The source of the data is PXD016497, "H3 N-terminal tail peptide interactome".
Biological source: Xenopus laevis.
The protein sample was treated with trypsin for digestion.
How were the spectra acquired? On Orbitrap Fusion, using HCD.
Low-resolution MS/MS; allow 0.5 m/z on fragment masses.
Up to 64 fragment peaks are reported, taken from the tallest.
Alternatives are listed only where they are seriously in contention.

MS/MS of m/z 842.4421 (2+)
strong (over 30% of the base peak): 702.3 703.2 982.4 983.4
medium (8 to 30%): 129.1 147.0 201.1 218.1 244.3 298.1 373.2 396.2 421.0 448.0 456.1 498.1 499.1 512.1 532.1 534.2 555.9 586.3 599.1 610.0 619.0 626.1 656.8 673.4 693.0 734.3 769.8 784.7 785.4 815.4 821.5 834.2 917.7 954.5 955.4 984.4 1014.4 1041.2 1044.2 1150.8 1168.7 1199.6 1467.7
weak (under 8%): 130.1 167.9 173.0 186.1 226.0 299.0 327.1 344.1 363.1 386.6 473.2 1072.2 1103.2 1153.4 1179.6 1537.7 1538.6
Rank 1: DGRGAGQNIIPASTGAAK 99%
Chemical formula: C69H118N24O25
Calculated mass: 1682.8700 Da
Precursor mass error: -0.2 ppm
Assigned peaks: 147.0 y1 +K, 218.1 y2 +A, 534.2 y6, 702.3 y8 +PA, 815.4 y9 +I, 785.4 y17^2, 173.0 b2 +DG, 982.4 b10, 1537.7 b17, 129.1 y1-18, 201.1 y2-17, 954.5 a10, 983.4 b10+i, 1538.6 b17+i